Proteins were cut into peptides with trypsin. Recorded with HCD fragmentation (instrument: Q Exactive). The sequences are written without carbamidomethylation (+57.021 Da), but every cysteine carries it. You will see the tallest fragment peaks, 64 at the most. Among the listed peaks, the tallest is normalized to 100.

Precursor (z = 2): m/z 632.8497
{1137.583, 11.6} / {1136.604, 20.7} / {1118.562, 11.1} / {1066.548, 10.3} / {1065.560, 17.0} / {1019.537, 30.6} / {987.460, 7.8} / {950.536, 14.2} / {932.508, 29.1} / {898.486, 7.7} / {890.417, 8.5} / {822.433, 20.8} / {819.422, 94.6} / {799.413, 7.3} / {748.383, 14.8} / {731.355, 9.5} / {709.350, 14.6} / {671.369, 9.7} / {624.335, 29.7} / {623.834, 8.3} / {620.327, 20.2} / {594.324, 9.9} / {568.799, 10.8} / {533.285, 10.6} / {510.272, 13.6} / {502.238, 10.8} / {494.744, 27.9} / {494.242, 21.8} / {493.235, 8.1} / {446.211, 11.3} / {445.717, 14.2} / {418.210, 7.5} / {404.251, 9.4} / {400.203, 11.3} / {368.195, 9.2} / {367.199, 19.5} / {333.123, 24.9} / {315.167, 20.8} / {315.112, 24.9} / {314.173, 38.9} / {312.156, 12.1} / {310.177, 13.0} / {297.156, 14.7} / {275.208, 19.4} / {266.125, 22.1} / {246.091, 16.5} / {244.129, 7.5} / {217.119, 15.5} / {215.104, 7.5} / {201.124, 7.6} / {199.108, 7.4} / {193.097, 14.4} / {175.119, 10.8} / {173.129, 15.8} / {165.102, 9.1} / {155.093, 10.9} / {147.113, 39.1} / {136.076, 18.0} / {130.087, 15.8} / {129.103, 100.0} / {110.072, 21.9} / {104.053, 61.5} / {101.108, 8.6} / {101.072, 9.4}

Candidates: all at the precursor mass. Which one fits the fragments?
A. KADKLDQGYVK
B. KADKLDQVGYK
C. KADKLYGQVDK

The peptide is KADKLDQVGYK (B). b and y ions with a match: 13 for A, 15 for B and 10 for C.

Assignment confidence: 0.99
Peak assignments: y(1)-H2O (129.103), y(1) (147.113), parent-NH3++ (624.335), y(8)-H2O (932.508), y(7) (822.433), b(3) (315.167), y(10) (1136.604), y(3) (367.199), immonium Y (136.076), y(9) (1065.560), y(1)-NH3 (130.087), b(3)-H2O (297.156), y(6) (709.350), y(8) (950.536), y(2) (310.177), b(10) (1118.562), y(10)++ (568.799), y(9)++ (533.285), y(5) (594.324), b(6) (671.369), immonium Q (101.072), a(1) (101.108), parent-H2O++ (623.834), b(8) (898.486)